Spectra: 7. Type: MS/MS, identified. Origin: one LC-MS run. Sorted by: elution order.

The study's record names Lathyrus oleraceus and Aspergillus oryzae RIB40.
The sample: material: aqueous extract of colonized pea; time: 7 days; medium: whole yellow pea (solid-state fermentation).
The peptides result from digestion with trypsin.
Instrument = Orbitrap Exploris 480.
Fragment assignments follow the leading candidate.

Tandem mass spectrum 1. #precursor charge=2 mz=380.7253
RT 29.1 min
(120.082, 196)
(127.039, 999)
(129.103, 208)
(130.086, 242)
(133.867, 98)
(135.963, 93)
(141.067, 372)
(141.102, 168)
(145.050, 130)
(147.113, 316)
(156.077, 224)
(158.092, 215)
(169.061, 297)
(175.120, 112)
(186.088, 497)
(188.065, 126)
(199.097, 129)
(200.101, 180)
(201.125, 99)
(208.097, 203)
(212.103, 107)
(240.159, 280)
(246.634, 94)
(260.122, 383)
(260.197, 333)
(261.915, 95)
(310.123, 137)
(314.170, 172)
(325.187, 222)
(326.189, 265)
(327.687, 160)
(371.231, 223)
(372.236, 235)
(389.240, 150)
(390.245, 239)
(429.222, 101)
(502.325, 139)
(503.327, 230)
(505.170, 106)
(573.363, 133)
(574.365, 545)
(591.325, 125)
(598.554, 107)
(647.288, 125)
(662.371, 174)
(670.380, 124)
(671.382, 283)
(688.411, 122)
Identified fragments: 574.365 -> y5 isotope, 186.088 -> b2, 260.197 -> y2, 147.113 -> y1, 169.061 -> b2-NH3, 130.086 -> y1-NH3, 503.327 -> y4 isotope, 371.231 -> y3-H2O, 158.092 -> a2, 129.103 -> y1-H2O, 314.170 -> int(ALE), 389.240 -> y3, 502.325 -> y4, 573.363 -> y5
Likeliest peptide: QGALELK at M+2
Certainty: 95%
Other candidates: none close

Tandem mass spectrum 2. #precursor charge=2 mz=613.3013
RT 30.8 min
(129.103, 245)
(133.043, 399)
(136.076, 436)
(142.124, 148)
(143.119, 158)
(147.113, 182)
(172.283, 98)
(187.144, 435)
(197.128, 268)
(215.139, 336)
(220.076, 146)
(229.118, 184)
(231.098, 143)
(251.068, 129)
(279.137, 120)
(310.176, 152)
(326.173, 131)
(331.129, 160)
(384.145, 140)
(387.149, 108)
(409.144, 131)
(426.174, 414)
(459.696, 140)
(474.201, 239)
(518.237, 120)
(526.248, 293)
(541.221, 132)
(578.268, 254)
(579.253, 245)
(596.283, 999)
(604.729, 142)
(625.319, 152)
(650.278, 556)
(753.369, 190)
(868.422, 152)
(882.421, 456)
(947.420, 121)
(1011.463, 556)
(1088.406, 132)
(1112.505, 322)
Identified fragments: 1011.463 -> y8, 882.421 -> y7, 136.076 -> imm Y, 187.144 -> a2, 215.139 -> b2, 1112.505 -> y9, 526.248 -> y4, 197.128 -> b2-H2O, 129.103 -> y1-H2O, 147.113 -> y1, 625.319 -> y5, 310.176 -> y2, 326.173 -> b3-H2O, 387.149 -> int(EEQ)
Likeliest peptide: LTEEQVSEYK
Certainty: 99%
Other candidates: none close

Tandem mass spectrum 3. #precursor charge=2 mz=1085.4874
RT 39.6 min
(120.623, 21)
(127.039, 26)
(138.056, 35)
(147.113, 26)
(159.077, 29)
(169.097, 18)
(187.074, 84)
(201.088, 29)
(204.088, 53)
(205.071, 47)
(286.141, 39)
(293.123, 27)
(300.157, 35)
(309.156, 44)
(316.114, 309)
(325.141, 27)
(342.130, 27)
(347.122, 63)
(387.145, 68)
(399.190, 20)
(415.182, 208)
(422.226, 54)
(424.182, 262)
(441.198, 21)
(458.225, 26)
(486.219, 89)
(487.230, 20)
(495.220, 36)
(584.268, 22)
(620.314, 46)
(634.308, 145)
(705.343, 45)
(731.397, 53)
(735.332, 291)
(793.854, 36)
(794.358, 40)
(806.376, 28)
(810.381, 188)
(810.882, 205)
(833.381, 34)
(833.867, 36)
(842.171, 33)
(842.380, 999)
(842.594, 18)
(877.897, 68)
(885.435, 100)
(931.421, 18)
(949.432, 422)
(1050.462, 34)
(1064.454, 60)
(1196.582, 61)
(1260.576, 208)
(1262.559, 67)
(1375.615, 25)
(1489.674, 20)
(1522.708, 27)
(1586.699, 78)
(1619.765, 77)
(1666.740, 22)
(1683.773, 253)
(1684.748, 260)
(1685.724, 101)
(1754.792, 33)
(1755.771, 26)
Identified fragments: 842.380 -> y16++, 949.432 -> y9, 316.114 -> b3, 424.182 -> int(PPND), 1683.773 -> y16, 1260.576 -> y12, 415.182 -> b4, 810.882 -> y16-CH4SO++ isotope, 810.381 -> y16-CH4SO++, 634.308 -> y6, 885.435 -> y9-CH4SO, 486.219 -> b5, 187.074 -> b2, 1586.699 -> y15, 1619.765 -> y16-CH4SO, 877.897 -> y17++, 1196.582 -> y12-CH4SO, 1064.454 -> y10, 422.226 -> y4, 705.343 -> y7, 309.156 -> int(PPN), 794.358 -> y15++ isotope, 833.867 -> y16-NH3++, 793.854 -> y15++, 300.157 -> int(AEV), 833.381 -> y16-H2O++, 1754.792 -> y17, 201.088 -> int(AE), 159.077 -> a2, 1522.708 -> y15-CH4SO, 147.113 -> y1, 458.225 -> a5, 1375.615 -> y13, 1666.740 -> y16-NH3, 169.097 -> int(AP), 931.421 -> y9-H2O
Likeliest peptide: DAEVAPPNDPVDPM[Oxidation]APDSSTK at M+1
Certainty: 98%
Other candidates: none close

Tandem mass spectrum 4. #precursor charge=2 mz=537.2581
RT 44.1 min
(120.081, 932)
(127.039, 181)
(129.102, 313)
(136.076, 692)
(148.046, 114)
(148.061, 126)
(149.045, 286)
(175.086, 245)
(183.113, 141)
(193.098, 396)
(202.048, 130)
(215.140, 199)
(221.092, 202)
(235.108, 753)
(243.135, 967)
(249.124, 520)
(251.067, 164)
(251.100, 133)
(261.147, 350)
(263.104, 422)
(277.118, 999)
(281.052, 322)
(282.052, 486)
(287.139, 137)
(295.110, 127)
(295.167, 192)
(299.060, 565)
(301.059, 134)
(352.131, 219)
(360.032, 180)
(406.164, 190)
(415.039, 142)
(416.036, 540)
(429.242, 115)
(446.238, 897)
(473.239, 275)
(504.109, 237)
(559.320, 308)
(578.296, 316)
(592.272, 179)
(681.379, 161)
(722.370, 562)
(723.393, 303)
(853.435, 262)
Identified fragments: 446.238 -> y4, 136.076 -> imm Y, 722.370 -> y6, 193.098 -> a2, 559.320 -> y5, 853.435 -> y7, 352.131 -> b3, 221.092 -> b2
Likeliest peptide: GYMYIPSSR
Certainty: 98%
Other candidates: none close

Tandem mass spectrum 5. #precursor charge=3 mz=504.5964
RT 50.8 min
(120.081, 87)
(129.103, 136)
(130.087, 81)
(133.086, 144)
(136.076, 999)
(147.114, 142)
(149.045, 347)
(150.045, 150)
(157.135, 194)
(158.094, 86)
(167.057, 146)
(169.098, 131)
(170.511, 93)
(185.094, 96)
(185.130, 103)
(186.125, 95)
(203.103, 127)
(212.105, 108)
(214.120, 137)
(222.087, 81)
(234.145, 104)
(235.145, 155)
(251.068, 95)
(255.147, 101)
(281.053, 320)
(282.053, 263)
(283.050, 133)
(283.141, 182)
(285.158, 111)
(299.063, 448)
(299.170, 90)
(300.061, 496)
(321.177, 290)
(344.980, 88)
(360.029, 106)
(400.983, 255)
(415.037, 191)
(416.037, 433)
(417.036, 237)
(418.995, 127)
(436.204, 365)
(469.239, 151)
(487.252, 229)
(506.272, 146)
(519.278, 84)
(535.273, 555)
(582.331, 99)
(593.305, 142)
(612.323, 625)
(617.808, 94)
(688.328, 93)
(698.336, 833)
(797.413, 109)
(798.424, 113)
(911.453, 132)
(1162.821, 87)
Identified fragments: 136.076 -> imm Y, 698.336 -> y6, 535.273 -> y5, 436.204 -> y4, 321.177 -> y3, 487.252 -> b5, 469.239 -> b5-H2O, 147.114 -> y1, 129.103 -> y1-H2O, 911.453 -> y8, 203.103 -> b2, 285.158 -> int(VNA), 797.413 -> y7, 234.145 -> y2, 582.331 -> b6-H2O, 185.094 -> b2-H2O, 299.170 -> int(NAL), 130.087 -> y1-NH3
Likeliest peptide: TTVNALNVYVDSSK at M+1
Certainty: 99%
Other candidates: none close

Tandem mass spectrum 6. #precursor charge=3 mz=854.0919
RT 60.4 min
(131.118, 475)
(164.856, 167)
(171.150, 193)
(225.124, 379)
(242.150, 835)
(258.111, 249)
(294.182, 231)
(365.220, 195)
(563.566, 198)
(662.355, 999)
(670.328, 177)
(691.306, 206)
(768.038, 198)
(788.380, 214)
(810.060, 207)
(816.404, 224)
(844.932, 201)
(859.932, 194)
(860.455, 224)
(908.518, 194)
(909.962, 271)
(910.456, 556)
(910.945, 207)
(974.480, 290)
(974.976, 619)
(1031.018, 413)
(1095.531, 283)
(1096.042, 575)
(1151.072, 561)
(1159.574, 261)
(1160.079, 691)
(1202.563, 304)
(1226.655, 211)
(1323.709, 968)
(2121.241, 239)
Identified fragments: 242.150 -> b2, 1160.079 -> y24++ isotope, 974.976 -> y21++ isotope, 1096.042 -> y23++ isotope, 1151.072 -> y24-NH3++, 910.456 -> y20++ isotope, 1031.018 -> y22++, 225.124 -> b2-NH3, 974.480 -> y21++, 1095.531 -> y23++, 909.962 -> y20++, 1159.574 -> y24++, 294.182 -> y2, 365.220 -> y3
Likeliest peptide: IQQELETSGAGAGHDASTSGLLAAFK at M+1
Certainty: 85%
Other candidates: none close

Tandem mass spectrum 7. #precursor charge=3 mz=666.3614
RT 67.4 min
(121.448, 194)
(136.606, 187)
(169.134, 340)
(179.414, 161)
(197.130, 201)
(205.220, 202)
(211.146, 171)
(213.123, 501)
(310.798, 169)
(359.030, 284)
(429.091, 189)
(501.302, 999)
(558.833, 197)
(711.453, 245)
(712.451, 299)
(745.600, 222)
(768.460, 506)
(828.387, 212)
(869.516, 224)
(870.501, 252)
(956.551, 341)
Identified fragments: 501.302 -> y5, 768.460 -> y8, 956.551 -> y10, 169.134 -> int(PV-CO), 711.453 -> y7, 869.516 -> y9, 828.387 -> b8-NH3, 197.130 -> int(PV), 211.146 -> int(LP)
Likeliest peptide: ANGQDVFLPVSTGPIPGTVK
Certainty: 90%
Other candidates: none close